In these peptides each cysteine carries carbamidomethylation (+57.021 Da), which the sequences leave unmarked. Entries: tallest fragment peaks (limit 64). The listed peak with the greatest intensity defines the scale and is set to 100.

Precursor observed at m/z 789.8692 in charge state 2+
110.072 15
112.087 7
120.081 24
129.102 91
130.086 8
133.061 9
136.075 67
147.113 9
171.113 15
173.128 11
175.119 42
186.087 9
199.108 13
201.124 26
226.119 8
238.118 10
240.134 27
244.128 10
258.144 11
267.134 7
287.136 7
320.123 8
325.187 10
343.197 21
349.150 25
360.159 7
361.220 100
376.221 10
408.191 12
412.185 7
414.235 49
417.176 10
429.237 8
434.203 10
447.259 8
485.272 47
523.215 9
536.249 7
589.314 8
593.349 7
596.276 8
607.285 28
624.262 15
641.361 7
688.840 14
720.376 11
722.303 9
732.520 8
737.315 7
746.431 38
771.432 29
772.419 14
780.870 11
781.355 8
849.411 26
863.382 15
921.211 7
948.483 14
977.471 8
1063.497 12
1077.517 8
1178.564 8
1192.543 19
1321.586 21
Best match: SDPTTEVEIAQCTK
Certainty: very likely
Alternatives: n/a
Matched intensity: 23%
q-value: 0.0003
Protein: cAMP-dependent protein kinase type II regulatory subunit (NEMVEDRAFT_v1g169332, A7SDH8)
Organism: Nematostella vectensis
Observed mass: 1577.724 Da
Fragment annotation: y1-18 = 129.102, y5 = 607.285, y7 = 849.411, y8 = 948.483, y12^2 = 688.840, y3 = 408.191, parent-18^2 = 780.870, y6 = 720.376, y1 = 147.113, parent-17^2 = 781.355, y9 = 1077.517, y10 = 1178.564, y1-17 = 130.086, y4 = 536.249

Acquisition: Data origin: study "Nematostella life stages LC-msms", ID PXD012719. The sample material stems from Nematostella vectensis. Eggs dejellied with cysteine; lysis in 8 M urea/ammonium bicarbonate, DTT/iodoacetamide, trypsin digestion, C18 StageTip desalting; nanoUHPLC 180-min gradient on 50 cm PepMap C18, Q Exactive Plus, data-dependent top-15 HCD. The peptides come from proteins digested with trypsin. Processing: isotope clusters collapsed and converted to charge 1; other peaks left as measured.